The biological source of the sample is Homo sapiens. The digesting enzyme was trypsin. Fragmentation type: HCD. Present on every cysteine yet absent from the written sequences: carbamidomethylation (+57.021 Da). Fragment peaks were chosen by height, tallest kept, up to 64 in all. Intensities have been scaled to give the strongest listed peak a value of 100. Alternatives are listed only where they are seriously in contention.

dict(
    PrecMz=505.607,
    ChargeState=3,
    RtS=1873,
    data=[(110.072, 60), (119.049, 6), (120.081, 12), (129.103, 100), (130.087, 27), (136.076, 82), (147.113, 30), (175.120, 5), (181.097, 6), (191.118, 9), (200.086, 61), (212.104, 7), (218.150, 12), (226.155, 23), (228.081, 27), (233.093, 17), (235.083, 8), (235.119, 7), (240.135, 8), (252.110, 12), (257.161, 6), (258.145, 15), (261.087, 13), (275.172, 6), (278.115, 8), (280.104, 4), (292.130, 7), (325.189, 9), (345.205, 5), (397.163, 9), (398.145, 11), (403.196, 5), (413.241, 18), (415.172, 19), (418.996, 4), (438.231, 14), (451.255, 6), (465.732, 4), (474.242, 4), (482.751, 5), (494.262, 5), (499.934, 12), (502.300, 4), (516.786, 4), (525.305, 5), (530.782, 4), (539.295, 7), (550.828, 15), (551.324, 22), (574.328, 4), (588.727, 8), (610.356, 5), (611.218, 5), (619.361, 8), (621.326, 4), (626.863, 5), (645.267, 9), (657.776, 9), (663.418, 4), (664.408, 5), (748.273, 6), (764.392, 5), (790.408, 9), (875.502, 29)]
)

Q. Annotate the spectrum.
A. 147.11 -> y1 +K | 275.17 -> y2 +Q | 438.23 -> y3 +Y | 551.32 -> y4 +L | 664.41 -> y5 +L | 875.50 -> y7 +PN | 502.30 -> y8++ +K | 550.83 -> y9++ +P | 619.36 -> y10++ +H | 413.24 -> y10+++ | 451.26 -> y11+++ +N | 278.12 -> b2 +YN | 415.17 -> b3 +H | 482.75 -> b8++ | 539.30 -> b9++ +L | 129.10 -> y1-H2O | 130.09 -> y1-NH3 | 257.16 -> y2-H2O | 258.15 -> y2-NH3 | 261.09 -> b2-NH3 | 397.16 -> b3-H2O | 398.15 -> b3-NH3 | 474.24 -> b8-NH3++ | 530.78 -> b9-NH3++ | 499.93 -> precursor-NH3+++ | 212.10 -> int PN | 226.16 -> int PK | 235.12 -> int HP | 252.11 -> int NH | 292.13 -> int YQ | 325.19 -> int PNL | 663.42 -> int PKPNLL | 110.07 -> H immonium | 136.08 -> Y immonium

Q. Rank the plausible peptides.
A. {"YNHPKPNLLYQK": 0.90}